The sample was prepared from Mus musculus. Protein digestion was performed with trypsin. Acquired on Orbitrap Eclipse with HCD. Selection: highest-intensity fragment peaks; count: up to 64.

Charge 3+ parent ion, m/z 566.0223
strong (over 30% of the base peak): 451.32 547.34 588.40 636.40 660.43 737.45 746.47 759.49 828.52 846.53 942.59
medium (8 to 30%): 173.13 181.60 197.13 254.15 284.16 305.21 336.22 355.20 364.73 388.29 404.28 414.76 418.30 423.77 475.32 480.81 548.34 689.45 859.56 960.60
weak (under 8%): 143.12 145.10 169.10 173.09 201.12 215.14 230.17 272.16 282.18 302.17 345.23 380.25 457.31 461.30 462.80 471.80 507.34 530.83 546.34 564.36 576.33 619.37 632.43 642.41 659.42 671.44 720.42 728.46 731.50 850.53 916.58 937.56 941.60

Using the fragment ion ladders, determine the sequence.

Precursor neutral mass is 1695.045 Da (m/z 566.0223, charge state 3+).

y fragments, read from the C-terminus, starting with one water and one proton (19.018):
y1 451.32: +432.30 = K(+304.21)
y3 636.40: +185.08 = a gap that could be A + N, or G + Q
y4 737.45: +101.05 = T
y5 850.53: +113.08 = L/I
y6 937.56: +87.03 = S
End of the y ladder to MH+: 758.49 = a gap, not read here

For the b series, read from the N-terminus and start from a proton (1.007):
b1 418.30: +417.29 = L/I with the terminal +304.21
b2 547.34: +129.04 = E
b3 660.43: +113.09 = L/I
b4 759.49: +99.06 = V
b5 846.53: +87.04 = S

Partial sequence: (+304.21)-LELVSLT{185.08}K(+304.21). Mass does not tell L from I, so L stands for either.

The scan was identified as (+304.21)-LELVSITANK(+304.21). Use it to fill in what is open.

- AN: calculated 185.080, observed 185.08
Its calculated mass is 1695.043 Da, and the precursor gives 1695.045.

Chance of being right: 99%
Interpreted peaks:
ion	m/z
internal TA-CO	145.10
internal TA	173.09
internal SI-CO	173.13
internal IT-H2O	197.13
internal SI	201.12
internal IT	215.14
internal SIT-H2O	284.16
internal SIT	302.17
tag ion	305.21
b1	418.30
y1	451.32
b2	547.34
y2-NH3	548.34
y3-NH3	619.37
a3	632.43
y3	636.40
b3-H2O	642.41
b3	660.43
y4-NH3	720.42
a4	731.50
y4	737.45
b4	759.49
b5-H2O	828.52
b5	846.53
y5	850.53
y6	937.56
b6-H2O	941.60